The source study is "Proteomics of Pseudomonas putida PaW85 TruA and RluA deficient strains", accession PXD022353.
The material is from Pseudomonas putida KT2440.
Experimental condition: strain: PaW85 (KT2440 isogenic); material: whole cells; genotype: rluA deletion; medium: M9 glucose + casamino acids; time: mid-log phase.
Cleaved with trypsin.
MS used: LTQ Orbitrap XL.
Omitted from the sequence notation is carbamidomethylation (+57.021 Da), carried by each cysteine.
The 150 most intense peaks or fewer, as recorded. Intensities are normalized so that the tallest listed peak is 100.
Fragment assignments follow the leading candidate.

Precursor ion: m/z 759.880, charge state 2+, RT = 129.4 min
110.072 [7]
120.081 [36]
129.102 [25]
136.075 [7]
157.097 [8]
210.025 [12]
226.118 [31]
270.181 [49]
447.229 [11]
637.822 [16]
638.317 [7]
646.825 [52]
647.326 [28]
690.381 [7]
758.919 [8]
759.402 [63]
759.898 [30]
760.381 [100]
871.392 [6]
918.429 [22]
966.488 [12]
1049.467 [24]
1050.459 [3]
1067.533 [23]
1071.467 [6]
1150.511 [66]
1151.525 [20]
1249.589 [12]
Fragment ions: 129.102 [a(2)] | 157.097 [b(2)] | 270.181 [b(3)] | 447.229 [y(4)] | 918.429 [y(8)] | 1049.467 [y(9)] | 1150.511 [y(10)] | 1249.589 [y(11)]
Candidates, best first:
#1 GVLVTMNDEIQSGR, high, 90%
Matched intensity: 31%
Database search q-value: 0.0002
Order not shown by the fragments: G1-V2, N7-I10, Q11-R14